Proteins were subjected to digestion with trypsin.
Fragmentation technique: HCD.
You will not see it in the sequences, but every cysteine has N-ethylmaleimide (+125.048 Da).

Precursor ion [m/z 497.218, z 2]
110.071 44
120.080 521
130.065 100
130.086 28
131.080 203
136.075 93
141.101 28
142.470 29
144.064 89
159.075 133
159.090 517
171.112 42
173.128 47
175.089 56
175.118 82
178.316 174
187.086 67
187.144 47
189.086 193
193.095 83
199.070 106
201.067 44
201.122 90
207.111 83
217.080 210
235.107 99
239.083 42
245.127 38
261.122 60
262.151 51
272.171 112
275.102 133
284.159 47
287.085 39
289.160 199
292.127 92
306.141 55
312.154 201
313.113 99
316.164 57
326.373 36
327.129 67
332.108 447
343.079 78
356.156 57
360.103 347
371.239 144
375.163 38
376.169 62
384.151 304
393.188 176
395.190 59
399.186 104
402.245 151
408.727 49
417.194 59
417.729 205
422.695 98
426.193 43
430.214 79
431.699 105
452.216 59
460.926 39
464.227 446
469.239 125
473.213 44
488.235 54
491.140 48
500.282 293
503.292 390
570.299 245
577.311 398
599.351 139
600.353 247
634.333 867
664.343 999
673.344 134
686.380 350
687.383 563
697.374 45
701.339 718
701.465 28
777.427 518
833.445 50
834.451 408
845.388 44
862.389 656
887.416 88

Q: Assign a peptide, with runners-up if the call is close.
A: MCMTLGGR, probability 0.99

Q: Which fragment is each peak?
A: 175.118 y1, 289.160 y3, 332.108 a2, 360.103 b2, 402.245 y4, 422.695 y7-H2O++, 431.699 y7++, 491.140 b3, 503.292 y5, 634.333 y6, 862.389 y7
Another precursor seems to contribute: DTLSLAMSR (2+, m/z 497.25): 217.080 b2, 262.151 y2, 393.188 y3, 417.194 b4, 464.227 y4, 577.311 y5, 664.343 y6, 777.427 y7